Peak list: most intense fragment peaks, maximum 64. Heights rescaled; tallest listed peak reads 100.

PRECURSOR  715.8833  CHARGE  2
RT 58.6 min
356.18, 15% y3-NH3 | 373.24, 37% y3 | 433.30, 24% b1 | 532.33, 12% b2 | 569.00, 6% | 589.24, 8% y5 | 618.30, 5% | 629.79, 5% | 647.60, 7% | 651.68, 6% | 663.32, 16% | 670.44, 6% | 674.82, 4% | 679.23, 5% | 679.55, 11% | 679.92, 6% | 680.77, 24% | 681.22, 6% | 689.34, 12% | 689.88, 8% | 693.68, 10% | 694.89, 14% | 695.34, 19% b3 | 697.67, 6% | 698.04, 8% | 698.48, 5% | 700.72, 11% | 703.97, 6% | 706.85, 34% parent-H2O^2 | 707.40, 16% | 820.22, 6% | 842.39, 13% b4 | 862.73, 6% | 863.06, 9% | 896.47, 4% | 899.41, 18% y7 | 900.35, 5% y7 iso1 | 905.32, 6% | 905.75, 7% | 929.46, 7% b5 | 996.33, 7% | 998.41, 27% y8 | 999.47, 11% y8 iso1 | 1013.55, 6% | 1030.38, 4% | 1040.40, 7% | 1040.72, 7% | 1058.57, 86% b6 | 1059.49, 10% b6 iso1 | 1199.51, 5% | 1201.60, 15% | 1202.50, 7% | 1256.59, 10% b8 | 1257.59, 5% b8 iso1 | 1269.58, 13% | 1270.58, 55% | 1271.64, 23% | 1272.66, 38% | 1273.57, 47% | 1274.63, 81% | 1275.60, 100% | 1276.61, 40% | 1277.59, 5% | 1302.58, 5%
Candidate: [TMTpro]-QVYFSEPTR (99%)
Mods: a TMTpro tag on the N-terminus
Molecular formula: C59[13C]7H100N14[15N]2O19
Cleavages seen: 7 of 8
Protein match: Cyclohexadienyl dehydratase (KY5_0958c, A0A291Q3A5)
Taxon: Streptomyces formicae

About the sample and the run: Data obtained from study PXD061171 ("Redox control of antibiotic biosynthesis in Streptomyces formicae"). The sample comes from Streptomyces formicae. Conditions of this sample: material: whole-cell biomass; medium: SFM agar; time: 5 days growth. The enzyme used for digestion was trypsin. MS2 spectra: CID, acquired on Orbitrap Eclipse. Fragment tolerance: 0.5 m/z.